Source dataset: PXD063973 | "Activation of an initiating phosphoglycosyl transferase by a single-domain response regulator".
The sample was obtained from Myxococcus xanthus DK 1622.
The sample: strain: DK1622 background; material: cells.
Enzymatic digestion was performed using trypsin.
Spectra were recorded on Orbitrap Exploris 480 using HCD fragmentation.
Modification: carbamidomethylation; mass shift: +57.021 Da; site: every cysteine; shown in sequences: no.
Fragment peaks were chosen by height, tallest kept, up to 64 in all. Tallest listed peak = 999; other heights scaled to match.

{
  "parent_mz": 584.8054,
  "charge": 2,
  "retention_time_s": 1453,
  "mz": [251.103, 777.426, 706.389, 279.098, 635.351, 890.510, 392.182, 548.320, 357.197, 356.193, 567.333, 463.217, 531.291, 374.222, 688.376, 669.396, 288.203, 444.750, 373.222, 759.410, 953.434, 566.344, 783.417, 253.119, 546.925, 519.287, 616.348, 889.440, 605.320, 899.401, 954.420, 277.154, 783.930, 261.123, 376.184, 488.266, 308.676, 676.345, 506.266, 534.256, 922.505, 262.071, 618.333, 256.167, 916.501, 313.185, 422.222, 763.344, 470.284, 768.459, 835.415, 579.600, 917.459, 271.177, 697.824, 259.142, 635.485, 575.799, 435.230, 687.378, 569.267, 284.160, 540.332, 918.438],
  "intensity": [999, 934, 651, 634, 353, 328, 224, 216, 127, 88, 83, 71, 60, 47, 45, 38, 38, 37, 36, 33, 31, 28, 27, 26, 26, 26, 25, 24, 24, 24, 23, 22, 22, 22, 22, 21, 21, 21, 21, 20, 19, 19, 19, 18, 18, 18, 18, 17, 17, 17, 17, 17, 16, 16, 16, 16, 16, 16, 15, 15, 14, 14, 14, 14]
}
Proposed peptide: DYLAASPYIR 99%
Elemental formula: C54H81N13O16
From protein: Endonuclease MutS2 (mutS2, Q1D4Q8)
Observed mass: 1167.596 Da
Explained peaks: 251.103 a(2), 256.167 int LAA, 261.123 int PY, 271.177 y(2)-NH3, 277.154 int YL, 279.098 b(2), 288.203 y(2), 392.182 b(3), 463.217 b(4), 531.291 y(4)-NH3, 534.256 b(5), 548.320 y(4), 575.799 precursor-H2O^2+, 635.351 y(5), 688.376 y(6)-H2O, 706.389 y(6), 759.410 y(7)-H2O, 777.426 y(7), 890.510 y(8)